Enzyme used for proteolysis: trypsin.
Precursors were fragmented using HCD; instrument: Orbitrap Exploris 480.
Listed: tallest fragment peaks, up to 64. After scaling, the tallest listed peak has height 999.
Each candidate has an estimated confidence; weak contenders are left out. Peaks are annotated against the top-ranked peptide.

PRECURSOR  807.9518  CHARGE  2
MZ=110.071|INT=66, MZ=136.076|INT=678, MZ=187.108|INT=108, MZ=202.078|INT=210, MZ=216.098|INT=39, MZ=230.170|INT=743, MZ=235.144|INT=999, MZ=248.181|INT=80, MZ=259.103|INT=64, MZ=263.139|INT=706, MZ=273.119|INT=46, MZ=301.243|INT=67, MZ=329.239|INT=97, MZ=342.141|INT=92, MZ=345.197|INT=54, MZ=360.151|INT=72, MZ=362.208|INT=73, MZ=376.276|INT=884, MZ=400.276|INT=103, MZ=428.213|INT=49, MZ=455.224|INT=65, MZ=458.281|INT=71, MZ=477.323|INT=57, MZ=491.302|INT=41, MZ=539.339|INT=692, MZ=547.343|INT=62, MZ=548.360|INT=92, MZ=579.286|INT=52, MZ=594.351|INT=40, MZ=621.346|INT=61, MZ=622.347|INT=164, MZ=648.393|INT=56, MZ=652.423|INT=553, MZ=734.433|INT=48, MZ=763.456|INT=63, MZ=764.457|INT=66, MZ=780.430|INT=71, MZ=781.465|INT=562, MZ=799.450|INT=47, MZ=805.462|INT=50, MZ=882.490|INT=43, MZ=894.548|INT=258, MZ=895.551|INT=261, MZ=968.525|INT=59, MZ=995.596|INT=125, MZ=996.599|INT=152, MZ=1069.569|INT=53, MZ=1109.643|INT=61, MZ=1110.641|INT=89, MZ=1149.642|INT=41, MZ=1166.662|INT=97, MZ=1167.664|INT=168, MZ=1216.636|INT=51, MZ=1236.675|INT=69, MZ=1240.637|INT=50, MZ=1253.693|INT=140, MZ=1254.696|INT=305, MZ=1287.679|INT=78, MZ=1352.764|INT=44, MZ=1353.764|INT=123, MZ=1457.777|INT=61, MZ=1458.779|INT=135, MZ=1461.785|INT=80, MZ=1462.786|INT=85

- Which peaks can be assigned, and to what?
  376.276 -> y1 +K(tmt) | 539.339 -> y2 +Y | 652.423 -> y3 +L | 781.465 -> y4 +E | 894.548 -> y5 +L | 995.596 -> y6 +T | 1109.643 -> y7 +N | 1166.662 -> y8 +G | 1253.693 -> y9 +S | 1352.764 -> y10 +V | 263.139 -> b2 +YV | 362.208 -> b3 +V | 763.456 -> y4-H2O | 1149.642 -> y8-NH3 | 1236.675 -> y9-NH3 | 235.144 -> a2 | 187.108 -> internal VS | 216.098 -> internal NT | 259.103 -> internal SGN | 273.119 -> internal GNT | 360.151 -> internal SGNT | 136.076 -> imm(Y) | 230.170 -> intact tag | 895.551 -> y5 isotope | 996.599 -> y6 isotope

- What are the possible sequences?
  YVVSGNTLELYK(tmt)
Est. probability: 99%
Alternatives: nothing close